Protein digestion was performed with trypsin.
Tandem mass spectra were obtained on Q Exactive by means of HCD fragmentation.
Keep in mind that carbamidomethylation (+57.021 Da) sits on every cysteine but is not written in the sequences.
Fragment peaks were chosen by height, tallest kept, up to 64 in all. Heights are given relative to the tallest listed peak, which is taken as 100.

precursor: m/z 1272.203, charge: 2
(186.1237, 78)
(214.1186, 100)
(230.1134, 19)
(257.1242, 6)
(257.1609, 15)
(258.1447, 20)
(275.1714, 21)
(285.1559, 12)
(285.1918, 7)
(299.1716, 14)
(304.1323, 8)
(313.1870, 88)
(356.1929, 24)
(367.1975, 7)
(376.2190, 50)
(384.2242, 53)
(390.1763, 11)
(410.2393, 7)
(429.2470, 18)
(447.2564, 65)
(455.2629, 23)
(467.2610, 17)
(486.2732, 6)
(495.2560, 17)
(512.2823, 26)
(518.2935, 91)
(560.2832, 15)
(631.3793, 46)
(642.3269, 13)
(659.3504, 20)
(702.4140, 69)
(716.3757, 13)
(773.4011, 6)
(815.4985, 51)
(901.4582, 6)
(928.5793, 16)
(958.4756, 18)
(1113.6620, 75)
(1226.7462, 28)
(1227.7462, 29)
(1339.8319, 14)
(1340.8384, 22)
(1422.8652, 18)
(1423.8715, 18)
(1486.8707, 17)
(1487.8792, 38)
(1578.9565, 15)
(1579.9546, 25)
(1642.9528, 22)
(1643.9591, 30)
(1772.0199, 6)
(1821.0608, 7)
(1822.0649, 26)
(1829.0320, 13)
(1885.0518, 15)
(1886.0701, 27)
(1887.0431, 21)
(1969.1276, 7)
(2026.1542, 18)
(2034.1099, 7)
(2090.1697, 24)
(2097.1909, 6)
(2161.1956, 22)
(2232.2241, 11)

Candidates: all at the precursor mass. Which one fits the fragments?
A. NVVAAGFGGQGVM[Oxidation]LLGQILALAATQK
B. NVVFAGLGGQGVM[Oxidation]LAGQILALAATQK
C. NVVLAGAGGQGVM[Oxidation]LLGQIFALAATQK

Best fit: A

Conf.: 99%
Fragment matches:
a2	186.12
b2	214.12
internal TQ	230.11
y2-18	257.16
y2-17	258.14
y2	275.17
internal QGV	285.16
a3	285.19
internal LGQ	299.17
internal GVM[Oxidation]	304.13
b3	313.19
b4-17	367.20
y3	376.22
b4	384.22
internal FGGQ	390.18
y4-18	429.25
y4	447.26
b5	455.26
b6-17	495.26
b6	512.28
y5	518.29
y6	631.38
b7-17	642.33
b7	659.35
y7	702.41
b8	716.38
b9	773.40
y8	815.50
b10	901.46
y9	928.58
b11	958.48
y11	1113.66
y12	1226.75
y12+i	1227.75
y13	1339.83
y13+i	1340.84
y14-64	1422.87
y14-64+i	1423.87
y14	1486.87
y16-64	1578.96
y16-64+i	1579.95
y16	1642.95
y16+i	1643.96
y19-64	1821.06
y19	1885.05
y19+i	1886.07